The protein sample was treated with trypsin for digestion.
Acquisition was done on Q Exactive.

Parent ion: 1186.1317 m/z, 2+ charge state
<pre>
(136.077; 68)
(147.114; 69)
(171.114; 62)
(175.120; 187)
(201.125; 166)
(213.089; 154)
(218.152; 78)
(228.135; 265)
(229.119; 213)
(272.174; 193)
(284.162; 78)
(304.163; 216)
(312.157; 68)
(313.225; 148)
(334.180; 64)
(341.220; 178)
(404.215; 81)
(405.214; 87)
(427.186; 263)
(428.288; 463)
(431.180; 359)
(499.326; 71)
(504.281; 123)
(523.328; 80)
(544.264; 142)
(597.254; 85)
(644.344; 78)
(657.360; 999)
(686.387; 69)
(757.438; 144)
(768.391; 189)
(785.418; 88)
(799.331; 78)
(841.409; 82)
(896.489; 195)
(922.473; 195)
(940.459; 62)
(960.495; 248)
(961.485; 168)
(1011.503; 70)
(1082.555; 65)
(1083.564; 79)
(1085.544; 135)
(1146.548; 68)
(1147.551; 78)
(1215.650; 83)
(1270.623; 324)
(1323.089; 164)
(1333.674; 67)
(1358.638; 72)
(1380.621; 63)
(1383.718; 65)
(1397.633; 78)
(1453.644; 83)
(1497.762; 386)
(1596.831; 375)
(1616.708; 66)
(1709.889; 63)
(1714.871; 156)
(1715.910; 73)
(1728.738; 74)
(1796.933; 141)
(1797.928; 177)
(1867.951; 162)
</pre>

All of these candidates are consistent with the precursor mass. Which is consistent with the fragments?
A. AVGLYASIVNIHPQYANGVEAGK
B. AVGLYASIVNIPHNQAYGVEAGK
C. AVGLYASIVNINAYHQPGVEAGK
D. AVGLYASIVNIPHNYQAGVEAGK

C, AVGLYASIVNINAYHQPGVEAGK. Matched ions (b and y): 13 for A, 14 for B, 19 for C and 14 for D.

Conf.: 0.99
Identified fragments: y1 at 147.114, y4 at 404.215, y7 at 657.360, y8 at 785.418, y9 at 922.473, y10 at 1085.544, y12 at 1270.623, y13 at 1383.718, y14 at 1497.762, y15 at 1596.831, y16 at 1709.889, y17 at 1796.933, y18 at 1867.951, b2 at 171.114, b3 at 228.135, b4 at 341.220, b5 at 504.281, b12 at 1215.650, b16 at 1714.871, y8-NH3 at 768.391, b7-H2O at 644.344, b8-H2O at 757.438, a4 at 313.225, int. SI at 201.125, int. VE at 229.119, int. GLY at 334.180, int. GLYA at 405.214, Imm-Y at 136.077, y17 M+1 at 1797.928